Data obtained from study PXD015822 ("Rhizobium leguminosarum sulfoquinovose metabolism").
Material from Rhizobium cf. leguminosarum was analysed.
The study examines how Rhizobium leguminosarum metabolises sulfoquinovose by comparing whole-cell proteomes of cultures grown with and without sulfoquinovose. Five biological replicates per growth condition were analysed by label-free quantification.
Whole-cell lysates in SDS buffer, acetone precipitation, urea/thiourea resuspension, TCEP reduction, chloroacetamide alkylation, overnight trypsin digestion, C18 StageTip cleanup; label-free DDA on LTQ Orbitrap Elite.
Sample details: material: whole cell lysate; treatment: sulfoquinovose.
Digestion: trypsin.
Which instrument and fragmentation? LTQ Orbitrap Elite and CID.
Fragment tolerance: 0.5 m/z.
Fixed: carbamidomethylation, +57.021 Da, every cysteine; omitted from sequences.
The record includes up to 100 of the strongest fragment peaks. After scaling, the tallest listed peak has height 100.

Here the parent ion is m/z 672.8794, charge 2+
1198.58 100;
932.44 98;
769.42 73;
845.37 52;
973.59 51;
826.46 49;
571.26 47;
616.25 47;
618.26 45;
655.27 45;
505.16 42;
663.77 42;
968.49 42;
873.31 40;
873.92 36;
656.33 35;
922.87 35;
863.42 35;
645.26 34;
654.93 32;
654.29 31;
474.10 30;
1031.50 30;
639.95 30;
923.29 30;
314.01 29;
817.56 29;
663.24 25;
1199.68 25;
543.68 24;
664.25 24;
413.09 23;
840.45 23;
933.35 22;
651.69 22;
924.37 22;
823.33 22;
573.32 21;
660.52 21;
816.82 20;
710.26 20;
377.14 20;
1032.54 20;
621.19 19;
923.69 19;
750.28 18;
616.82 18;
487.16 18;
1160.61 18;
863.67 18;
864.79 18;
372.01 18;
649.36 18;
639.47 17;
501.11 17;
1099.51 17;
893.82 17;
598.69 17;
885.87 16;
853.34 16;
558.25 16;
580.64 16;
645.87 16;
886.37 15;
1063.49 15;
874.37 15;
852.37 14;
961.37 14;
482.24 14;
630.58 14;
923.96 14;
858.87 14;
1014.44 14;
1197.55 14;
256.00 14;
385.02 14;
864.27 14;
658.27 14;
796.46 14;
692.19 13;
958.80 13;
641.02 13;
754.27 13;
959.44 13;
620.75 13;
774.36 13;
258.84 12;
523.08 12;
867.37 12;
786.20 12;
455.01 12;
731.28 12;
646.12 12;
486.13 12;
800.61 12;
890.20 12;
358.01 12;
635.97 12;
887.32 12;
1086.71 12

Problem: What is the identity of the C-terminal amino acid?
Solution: That is lysine (K).

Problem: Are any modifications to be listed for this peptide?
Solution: None to report.

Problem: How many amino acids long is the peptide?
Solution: It contains 12 residues.

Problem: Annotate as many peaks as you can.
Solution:
377.14,y3 +MVK
505.16,y4 +Q
618.26,y5 +L
731.28,y6 +L
845.37,y7 +N
932.44,y8 +S
1031.50,y9 +V
1160.61,y10 +E
616.25,y11^2+ +A
314.01,b3 +LAE
413.09,b4 +V
840.45,b8
968.49,b9 +Q
1099.51,b10 +M
1198.58,b11 +V
487.16,y4-H2O
1014.44,y9-NH3
482.24,b5-H2O
710.26,b7-NH3
663.77,prec-H2O^2+
933.35,y8 iso1
1032.54,y9 iso1
1199.68,b11 iso1

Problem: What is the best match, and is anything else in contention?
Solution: LAEVSNLLQMVK (99%)

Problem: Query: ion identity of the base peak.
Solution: At m/z 1198.58 the ion is b11, which denotes the first 11 residues (LAEVSNLLQMV), charge 1+.

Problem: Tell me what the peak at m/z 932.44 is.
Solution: Identity of m/z 932.44: y8 - the last 8 residues (SNLLQMVK), charge 1+.

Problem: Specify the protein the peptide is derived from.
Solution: Acyl-CoA dehydrogenase (ELI03_21165, A0A4Q8Y3P3, Rhizobium leguminosarum), residues 280 to 291; the same sequence is also encoded elsewhere (other genes: 23).

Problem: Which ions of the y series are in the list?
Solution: y3, y4, y5, y6, y7, y8, y9, y10 and y11.